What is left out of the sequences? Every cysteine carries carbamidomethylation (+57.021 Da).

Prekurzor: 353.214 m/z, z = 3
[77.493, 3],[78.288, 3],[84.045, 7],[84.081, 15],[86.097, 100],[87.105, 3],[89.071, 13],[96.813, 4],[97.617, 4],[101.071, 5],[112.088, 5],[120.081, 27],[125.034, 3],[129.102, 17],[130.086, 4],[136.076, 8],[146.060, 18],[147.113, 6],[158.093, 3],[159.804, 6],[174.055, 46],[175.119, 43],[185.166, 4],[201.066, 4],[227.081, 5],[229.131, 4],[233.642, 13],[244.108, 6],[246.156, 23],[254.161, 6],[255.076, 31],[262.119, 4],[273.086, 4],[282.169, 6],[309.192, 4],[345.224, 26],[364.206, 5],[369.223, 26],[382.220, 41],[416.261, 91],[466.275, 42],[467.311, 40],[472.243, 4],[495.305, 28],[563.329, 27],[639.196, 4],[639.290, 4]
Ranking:
1. RPQLPPPPR - high
Modified residues: none; Chemical formula: C48H80N16O11; Monoisotopic mass: 1056.6192 Da; Matched intensity: 50%; Backbone bonds with an ion: 6 of 8; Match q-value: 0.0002; Protein's organism: Homo sapiens; Precursor neutral mass: 1056.620 Da
Assignments:
[77.493, 3] n/a,[78.288, 3] n/a,[84.045, 7] imm(Q-NH3),[84.081, 15] n/a,[86.097, 100] imm(L/I),[87.105, 3] n/a,[89.071, 13] n/a,[96.813, 4] n/a,[97.617, 4] n/a,[101.071, 5] imm(Q),[112.088, 5] imm(R-NH3),[120.081, 27] n/a,[125.034, 3] n/a,[129.102, 17] n/a,[130.086, 4] n/a,[136.076, 8] n/a,[146.060, 18] n/a,[147.113, 6] n/a,[158.093, 3] y1-NH3,[159.804, 6] n/a,[174.055, 46] n/a,[175.119, 43] y1,[185.166, 4] n/a,[201.066, 4] n/a,[227.081, 5] n/a,[229.131, 4] n/a,[233.642, 13] y4^2+,[244.108, 6] n/a,[246.156, 23] n/a,[254.161, 6] b2,[255.076, 31] n/a,[262.119, 4] n/a,[273.086, 4] n/a,[282.169, 6] y5^2+,[309.192, 4] n/a,[345.224, 26] n/a,[364.206, 5] b3-H2O,[369.223, 26] y3,[382.220, 41] b3,[416.261, 91] n/a,[466.275, 42] y4,[467.311, 40] a4,[472.243, 4] n/a,[495.305, 28] b4,[563.329, 27] y5,[639.196, 4] n/a,[639.290, 4] n/a

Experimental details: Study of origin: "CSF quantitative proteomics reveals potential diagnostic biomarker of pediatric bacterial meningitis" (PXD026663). The sample was sourced from Homo sapiens. Digestion: trypsin. Acquisition instrument: Q Exactive. Fragments with a clear isotope pattern were recalculated as singly charged ions.